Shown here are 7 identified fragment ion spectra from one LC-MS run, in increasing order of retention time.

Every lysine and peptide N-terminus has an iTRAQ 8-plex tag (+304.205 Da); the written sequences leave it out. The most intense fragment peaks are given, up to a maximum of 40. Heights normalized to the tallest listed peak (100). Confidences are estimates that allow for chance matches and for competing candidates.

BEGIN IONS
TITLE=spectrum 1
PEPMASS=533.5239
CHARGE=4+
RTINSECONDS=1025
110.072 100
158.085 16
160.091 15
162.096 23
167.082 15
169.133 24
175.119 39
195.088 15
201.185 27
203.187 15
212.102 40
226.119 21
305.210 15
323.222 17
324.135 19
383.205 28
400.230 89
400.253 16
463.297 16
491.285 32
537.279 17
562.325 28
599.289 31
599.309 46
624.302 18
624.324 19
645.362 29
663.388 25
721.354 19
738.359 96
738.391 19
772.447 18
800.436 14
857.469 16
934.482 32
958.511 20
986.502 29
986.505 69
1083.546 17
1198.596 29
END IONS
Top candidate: WATHGEPNPVNSHPQR
Estimated confidence: 0.99
Formula: C86[13C]7H139N30[15N]O27
Taxon: Felis catus
Stretches of unproven order: P9-V10, P14-Q15
Identified fragments: y1 = 175.119, y3 = 400.230, y4 = 537.279, y5 = 624.324, y6 = 738.359, y8 = 934.482, b1 = 491.285, b2 = 562.325, b3 = 663.388, b4 = 800.436, b5 = 857.469, b6 = 986.502, b7 = 1083.546, b8 2+ = 599.309, y3-NH3 = 383.205, b3-H2O = 645.362, a1 = 463.297, int HG = 195.088, int PN = 212.102, int PQ = 226.119, imm(H) = 110.072, intact tag = 305.210

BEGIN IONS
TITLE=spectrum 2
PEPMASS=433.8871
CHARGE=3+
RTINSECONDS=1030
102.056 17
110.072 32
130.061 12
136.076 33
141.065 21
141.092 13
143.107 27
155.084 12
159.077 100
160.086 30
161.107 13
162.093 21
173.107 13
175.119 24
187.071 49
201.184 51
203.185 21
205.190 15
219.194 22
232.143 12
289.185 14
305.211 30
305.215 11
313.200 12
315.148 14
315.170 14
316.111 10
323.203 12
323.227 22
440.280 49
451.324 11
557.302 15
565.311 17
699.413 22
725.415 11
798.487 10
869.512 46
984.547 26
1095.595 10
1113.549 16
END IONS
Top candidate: DAEDAVYGR
Estimated confidence: 0.90
Formula: C48[13C]7H86N15[15N]O20
Taxon: Felis catus
Stretches of unproven order: D1-D4, A5-Y7
Identified fragments: y1 = 175.119, y2 = 232.143, y5 = 565.311, imm(E) = 102.056, imm(Y) = 136.076, intact tag = 305.211

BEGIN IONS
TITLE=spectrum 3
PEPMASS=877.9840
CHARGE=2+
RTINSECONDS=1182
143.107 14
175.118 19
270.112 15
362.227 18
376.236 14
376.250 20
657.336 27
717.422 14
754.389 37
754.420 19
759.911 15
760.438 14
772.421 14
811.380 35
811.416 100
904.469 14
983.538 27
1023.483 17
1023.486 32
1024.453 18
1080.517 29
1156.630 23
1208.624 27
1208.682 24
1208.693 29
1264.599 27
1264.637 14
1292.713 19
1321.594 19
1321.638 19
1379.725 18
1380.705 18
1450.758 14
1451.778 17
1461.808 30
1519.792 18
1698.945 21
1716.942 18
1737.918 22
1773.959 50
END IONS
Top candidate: ASHTAPQVLFSHR
Estimated confidence: 0.90
Formula: C71[13C]7H123N24[15N]O21
Taxon: Felis catus
Stretches of unproven order: S2-A5, P6-H12
Identified fragments: y1 = 175.118, y8 = 983.538, y12 = 1379.725, b1 = 376.250, b5 = 772.421, b5-H2O = 754.420

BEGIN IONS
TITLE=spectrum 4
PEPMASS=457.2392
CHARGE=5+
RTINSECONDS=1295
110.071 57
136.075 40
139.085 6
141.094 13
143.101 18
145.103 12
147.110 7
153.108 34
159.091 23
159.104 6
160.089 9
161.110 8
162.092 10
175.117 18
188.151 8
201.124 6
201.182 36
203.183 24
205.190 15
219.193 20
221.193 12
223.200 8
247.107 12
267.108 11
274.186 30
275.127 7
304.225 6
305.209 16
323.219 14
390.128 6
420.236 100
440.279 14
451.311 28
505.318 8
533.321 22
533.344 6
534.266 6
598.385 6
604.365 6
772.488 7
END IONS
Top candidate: DLAQYDAAHHEEFK
Estimated confidence: 0.90
Formula: C88[13C]14H152N26[15N]2O31
Taxon: Felis catus
Stretches of unproven order: Q4-E12
Identified fragments: y1 = 451.311, y2 = 598.385, b1 = 420.236, b2 = 533.321, b3 = 604.365, a2 = 505.318, imm(H) = 110.071, imm(Y) = 136.075, intact tag = 305.209

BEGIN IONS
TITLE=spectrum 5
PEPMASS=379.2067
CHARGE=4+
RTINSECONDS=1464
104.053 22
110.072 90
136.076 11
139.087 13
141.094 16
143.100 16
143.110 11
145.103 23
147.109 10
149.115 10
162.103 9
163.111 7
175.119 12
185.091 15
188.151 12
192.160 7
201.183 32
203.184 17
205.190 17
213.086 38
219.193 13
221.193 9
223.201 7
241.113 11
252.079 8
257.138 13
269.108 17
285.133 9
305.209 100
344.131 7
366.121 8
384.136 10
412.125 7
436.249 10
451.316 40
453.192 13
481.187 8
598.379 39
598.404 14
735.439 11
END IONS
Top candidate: MPDMHFK
Estimated confidence: 0.98
Formula: C54[13C]14H108N16[15N]2O16S2
Taxon: Felis catus
Stretches of unproven order: P2-M4
Identified fragments: y1 = 451.316, y2 = 598.379, y3 = 735.439, b1 = 436.249, int DMH = 384.136, int PDMH = 481.187, imm(M) = 104.053, imm(H) = 110.072

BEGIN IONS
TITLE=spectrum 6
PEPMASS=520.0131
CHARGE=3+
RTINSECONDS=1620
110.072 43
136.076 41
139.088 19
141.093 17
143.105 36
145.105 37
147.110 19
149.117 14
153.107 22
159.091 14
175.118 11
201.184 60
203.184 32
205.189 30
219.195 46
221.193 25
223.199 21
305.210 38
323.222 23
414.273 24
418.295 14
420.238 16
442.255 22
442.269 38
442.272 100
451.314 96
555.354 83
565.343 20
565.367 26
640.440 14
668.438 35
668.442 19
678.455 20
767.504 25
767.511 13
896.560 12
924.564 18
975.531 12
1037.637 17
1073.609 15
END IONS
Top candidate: HLIVLINK
Estimated confidence: 0.99
Formula: C59[13C]14H128N18[15N]2O16
Taxon: Felis catus
Stretches of unproven order: none
Identified fragments: y1 = 451.314, y2 = 565.367, y3 = 678.455, b1 = 442.272, b2 = 555.354, b3 = 668.438, b4 = 767.511, a1 = 414.273, a3 = 640.440, imm(H) = 110.072

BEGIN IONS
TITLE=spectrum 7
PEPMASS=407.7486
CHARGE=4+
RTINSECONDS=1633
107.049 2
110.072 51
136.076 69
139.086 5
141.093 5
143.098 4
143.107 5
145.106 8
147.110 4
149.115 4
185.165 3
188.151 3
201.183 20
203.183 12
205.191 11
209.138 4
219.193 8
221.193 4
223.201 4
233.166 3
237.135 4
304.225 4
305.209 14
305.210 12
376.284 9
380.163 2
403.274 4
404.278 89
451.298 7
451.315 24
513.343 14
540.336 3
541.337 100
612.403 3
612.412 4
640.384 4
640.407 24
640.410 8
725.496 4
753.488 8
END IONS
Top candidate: VHVIFNYK
Estimated confidence: 0.99
Formula: C64[13C]14H122N18[15N]2O17
Taxon: Felis catus
Stretches of unproven order: F5-Y7
Identified fragments: y1 = 451.315, b1 = 404.278, b2 = 541.337, b3 = 640.410, b4 = 753.488, a1 = 376.284, a2 = 513.343, a3 = 612.412, a4 = 725.496, int HV-CO = 209.138, int HV = 237.135, imm(H) = 110.072, imm(Y) = 136.076, intact tag = 305.210

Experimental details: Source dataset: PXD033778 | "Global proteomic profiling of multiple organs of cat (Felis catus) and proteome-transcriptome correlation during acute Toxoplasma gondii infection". The specimen is from Felis catus. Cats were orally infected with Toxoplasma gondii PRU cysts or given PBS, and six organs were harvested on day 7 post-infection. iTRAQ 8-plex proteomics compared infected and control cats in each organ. Conditions of this sample: time: 7 days post-infection. Enzyme: trypsin. Recorded on TripleTOF 5600.